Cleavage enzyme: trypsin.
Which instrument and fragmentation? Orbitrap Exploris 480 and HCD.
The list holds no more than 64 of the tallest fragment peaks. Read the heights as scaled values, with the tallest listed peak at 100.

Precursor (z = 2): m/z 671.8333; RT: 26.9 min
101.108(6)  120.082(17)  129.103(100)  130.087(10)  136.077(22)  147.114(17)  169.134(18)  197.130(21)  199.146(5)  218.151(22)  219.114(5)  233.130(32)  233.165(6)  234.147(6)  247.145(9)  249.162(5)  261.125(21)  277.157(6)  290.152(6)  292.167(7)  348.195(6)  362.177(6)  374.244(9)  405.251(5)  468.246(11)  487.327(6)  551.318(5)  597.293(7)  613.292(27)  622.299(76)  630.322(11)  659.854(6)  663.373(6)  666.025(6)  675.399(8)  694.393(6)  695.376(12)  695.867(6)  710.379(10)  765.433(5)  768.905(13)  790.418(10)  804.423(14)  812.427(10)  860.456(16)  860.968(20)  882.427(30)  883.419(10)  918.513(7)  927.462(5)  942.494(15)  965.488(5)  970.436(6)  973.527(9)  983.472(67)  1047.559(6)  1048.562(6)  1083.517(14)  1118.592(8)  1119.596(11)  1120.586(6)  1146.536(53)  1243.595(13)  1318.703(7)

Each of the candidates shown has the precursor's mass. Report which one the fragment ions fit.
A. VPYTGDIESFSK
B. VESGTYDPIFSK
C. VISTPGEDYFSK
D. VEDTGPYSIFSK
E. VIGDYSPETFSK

A, that is, VPYTGDIESFSK.

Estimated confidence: very high
Annotated peaks:
ion	m/z
immonium K	101.108
immonium F	120.082
y1-H2O	129.103
y1-NH3	130.087
immonium Y	136.077
y1	147.114
a2	169.134
b2	197.130
int(PY-CO)	233.130
y2	234.147
int(PY)	261.125
int(PYT)	362.177
y4	468.246
y5	597.293
y11-H2O++	613.292
y11++	622.299
y6	710.379
y8	882.427
y9	983.472
y10	1146.536
y11	1243.595
Likely interfering peptide: KYLAFAAQAEKDGMIGVAK [z=3] - y2 218.151, b2 292.167, y4 374.244, b3 405.251, y5 487.327, b6 694.393, b7 765.433, y8 790.418, y9 918.513, y10 1047.559, y11 1118.592